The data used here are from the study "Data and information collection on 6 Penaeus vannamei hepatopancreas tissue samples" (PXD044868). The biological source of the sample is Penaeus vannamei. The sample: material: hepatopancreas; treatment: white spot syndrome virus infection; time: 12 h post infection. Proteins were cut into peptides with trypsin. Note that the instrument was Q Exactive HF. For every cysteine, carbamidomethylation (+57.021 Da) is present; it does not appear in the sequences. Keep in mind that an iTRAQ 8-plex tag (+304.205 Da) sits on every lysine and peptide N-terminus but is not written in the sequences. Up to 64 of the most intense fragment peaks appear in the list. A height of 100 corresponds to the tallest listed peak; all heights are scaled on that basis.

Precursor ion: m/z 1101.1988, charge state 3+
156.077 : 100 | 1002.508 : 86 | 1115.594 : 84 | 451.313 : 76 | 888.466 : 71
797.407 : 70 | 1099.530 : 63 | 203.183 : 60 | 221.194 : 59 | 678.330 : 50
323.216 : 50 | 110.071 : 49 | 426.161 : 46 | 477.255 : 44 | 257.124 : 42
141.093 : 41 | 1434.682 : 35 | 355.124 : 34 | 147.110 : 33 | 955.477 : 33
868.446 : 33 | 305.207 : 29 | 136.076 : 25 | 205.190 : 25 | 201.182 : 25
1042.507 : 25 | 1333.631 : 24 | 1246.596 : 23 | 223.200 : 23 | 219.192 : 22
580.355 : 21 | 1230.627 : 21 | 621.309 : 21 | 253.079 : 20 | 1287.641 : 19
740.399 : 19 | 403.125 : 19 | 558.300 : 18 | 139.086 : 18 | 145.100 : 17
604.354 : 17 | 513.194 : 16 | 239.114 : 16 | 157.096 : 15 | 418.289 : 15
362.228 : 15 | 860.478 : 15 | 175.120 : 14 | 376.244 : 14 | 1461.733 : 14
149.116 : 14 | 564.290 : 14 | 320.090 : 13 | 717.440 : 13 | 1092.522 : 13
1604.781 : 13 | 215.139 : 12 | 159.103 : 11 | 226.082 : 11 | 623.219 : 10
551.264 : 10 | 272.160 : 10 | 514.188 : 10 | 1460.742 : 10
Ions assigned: 451.313: y1+, 580.355: y2+, 797.407: y4+, 868.446: y5+, 955.477: y6+, 1042.507: y7+, 1099.530: y8+, 1246.596: y9+, 1333.631: y10+, 1434.682: y11+, 1604.781: y13+, 362.228: b1+, 477.255: b2+, 564.290: b3+, 621.309: b4+, 678.330: b5+, 888.466: b7+, 1002.508: b8+, 1115.594: b9+, 860.478: a7+, 215.139: internal-IT, 272.160: internal-GIT, 136.076: imm(Y)
Top hit: GDSGGPLNLNGM[Oxidation]TYGITSFGSSAGCEK [99%]
Molecular formula: C125[13C]14H221N37[15N]2O49S2; Error: -3.2 ppm; Share of listed intensity explained: 46%; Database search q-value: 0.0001; Precursor neutral mass: 3300.575 Da; Termini: one end was not made by the enzyme; Order not shown by the fragments: P6-L7, N10-Y14, G15-I16, G24-C25